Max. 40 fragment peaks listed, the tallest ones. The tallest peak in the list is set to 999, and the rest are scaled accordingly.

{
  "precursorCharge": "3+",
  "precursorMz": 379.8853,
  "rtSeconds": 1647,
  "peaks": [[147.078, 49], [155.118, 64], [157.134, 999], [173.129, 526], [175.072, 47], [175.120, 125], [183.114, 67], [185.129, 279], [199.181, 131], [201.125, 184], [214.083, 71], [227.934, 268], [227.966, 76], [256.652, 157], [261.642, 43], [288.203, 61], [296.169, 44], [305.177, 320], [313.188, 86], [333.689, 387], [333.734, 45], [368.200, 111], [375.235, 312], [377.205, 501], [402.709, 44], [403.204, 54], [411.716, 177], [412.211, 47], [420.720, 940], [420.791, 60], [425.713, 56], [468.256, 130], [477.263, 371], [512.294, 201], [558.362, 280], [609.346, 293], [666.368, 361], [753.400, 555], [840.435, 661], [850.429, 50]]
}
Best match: ALLSSGPHSLR (secure)
Elemental formula: C49H84N16O15; Monoisotopic mass: 1136.6302 Da; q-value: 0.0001
Fragment ions:
147.08 internal SS-CO
157.13 a2
173.13 internal LS-CO
175.07 internal SS
175.12 y1
183.11 internal LS-H2O
185.13 b2
201.13 internal LS
256.65 y4^2
288.20 y2
296.17 y5-H2O^2
305.18 y5^2
333.69 y6^2
368.20 y7-H2O^2
375.24 y3
377.21 y7^2
411.72 y8-H2O^2
412.21 y8-NH3^2
420.72 y8^2
468.26 y9-H2O^2
477.26 y9^2
512.29 y4
609.35 y5
666.37 y6
753.40 y7
840.44 y8

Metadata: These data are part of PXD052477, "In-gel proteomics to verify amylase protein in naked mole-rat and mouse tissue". The study covers Mus musculus and Heterocephalus glaber. The sample: extract: in-gel tryptic digest. Digestion: trypsin. Acquisition: HCD on Orbitrap Exploris 480.